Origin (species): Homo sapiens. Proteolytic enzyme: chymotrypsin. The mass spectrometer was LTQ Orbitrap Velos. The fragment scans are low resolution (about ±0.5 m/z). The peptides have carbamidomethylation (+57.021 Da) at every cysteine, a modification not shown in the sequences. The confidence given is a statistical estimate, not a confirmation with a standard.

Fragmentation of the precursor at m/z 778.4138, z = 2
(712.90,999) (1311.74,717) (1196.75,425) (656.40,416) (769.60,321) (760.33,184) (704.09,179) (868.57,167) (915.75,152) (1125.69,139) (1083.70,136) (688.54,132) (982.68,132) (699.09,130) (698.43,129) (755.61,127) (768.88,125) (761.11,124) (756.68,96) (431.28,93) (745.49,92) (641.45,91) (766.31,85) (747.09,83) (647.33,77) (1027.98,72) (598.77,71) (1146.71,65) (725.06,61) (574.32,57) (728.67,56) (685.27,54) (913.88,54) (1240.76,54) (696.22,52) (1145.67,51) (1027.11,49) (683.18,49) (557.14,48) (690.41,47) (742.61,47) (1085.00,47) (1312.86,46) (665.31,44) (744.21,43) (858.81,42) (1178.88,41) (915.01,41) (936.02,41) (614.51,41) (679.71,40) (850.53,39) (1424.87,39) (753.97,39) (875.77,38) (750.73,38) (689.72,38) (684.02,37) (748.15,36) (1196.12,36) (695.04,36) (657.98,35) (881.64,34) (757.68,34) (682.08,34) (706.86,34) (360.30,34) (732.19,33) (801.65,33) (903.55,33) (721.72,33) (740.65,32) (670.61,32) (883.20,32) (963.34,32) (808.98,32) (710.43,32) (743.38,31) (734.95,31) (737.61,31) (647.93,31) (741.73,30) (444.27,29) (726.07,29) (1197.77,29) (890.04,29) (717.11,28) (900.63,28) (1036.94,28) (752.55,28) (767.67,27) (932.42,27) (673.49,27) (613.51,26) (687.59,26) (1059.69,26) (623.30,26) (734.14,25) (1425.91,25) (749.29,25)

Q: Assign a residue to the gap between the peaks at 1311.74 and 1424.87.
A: The gap is 113.13, which matches leucine or isoleucine (L/I), residue mass 113.08.

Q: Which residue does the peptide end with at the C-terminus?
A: Leucine or isoleucine, written L/I.

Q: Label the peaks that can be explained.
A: 360.30 y3, 431.28 b4, 613.51 a6, 641.45 b6, 688.54 y6, 689.72 y6 isotope, 698.43 b7, 755.61 b8, 769.60 precursor-H2O^2+, 801.65 y7, 850.53 b9-H2O, 868.57 b9, 915.75 y9, 982.68 b10, 1083.70 b11, 1125.69 y11, 1196.75 b12, 1197.77 b12 isotope, 1240.76 y12, 1311.74 b13, 1312.86 b13 isotope, 1424.87 b14, 1425.91 b14 isotope

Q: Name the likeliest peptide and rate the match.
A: ESVDPLGGLNTIDIL - confident

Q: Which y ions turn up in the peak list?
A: y3, y6, y7, y9, y11 and y12.